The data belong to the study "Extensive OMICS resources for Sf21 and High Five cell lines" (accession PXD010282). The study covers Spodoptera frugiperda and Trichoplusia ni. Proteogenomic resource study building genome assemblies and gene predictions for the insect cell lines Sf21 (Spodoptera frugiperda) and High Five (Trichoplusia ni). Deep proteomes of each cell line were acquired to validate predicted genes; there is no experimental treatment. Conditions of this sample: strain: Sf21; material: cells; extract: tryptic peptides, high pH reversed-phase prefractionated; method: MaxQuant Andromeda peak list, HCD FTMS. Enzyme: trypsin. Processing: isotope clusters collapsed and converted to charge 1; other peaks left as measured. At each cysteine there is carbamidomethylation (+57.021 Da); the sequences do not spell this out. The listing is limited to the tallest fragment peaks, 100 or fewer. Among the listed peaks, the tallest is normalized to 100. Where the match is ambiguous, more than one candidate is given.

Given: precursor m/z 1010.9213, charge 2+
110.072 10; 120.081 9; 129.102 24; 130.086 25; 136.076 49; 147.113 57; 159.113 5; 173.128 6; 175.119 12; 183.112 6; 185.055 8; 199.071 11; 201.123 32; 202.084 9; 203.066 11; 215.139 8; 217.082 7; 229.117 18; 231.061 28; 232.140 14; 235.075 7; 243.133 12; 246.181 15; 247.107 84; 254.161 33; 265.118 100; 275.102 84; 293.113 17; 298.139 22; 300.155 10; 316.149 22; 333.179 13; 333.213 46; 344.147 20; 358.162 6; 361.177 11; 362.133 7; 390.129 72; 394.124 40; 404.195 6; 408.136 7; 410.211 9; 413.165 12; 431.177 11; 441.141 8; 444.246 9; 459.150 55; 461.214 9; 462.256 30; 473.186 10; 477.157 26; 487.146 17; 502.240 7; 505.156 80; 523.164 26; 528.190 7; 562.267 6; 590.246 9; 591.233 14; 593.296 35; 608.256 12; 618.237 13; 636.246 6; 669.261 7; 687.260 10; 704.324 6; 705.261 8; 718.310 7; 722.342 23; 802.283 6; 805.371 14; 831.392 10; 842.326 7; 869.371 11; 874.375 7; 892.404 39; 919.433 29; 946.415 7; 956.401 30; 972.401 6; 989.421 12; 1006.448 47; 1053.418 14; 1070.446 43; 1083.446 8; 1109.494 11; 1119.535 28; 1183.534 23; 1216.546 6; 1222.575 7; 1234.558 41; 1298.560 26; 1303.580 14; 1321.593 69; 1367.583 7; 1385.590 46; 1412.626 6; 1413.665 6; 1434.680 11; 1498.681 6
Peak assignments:
147.113 y1
246.181 y2
333.213 y3
462.256 y4
593.296 y5
722.342 y6
869.371 y7
956.401 y8
1070.446 y9
1183.534 y10
1298.560 y11
1385.590 y12
1498.681 y13
293.113 b2
408.136 b3
523.164 b4
636.246 b5
129.102 y1-H2O
130.086 y1-NH3
444.246 y4-H2O
704.324 y6-H2O
805.371 y7-CH4SO
892.404 y8-CH4SO
1006.448 y9-CH4SO
1053.418 y9-NH3
1119.535 y10-CH4SO
1234.558 y11-CH4SO
1321.593 y12-CH4SO
1367.583 y12-H2O
1434.680 y13-CH4SO
275.102 b2-H2O
390.129 b3-H2O
505.156 b4-H2O
618.237 b5-H2O
265.118 a2
608.256 a5
173.128 int LS-CO
183.112 int LS-H2O
185.055 int SD-H2O
199.071 int ES-H2O
201.123 int LS
202.084 int NS
203.066 int SD
217.082 int ES
229.117 int DL
231.061 int DD
235.075 int SM(+15.99)
298.139 int DLS-H2O
316.149 int DLS
344.147 int DDL
394.124 int YDD
431.177 int DDLS
136.076 immonium Y
Sequences that fit:
#1 EYDDLSDLNSM(+15.99)EMESVK	very strong, 99%
Monoisotopic mass: 2019.8289 Da
Explained intensity: 71%
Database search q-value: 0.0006
Observed mass: 2019.828 Da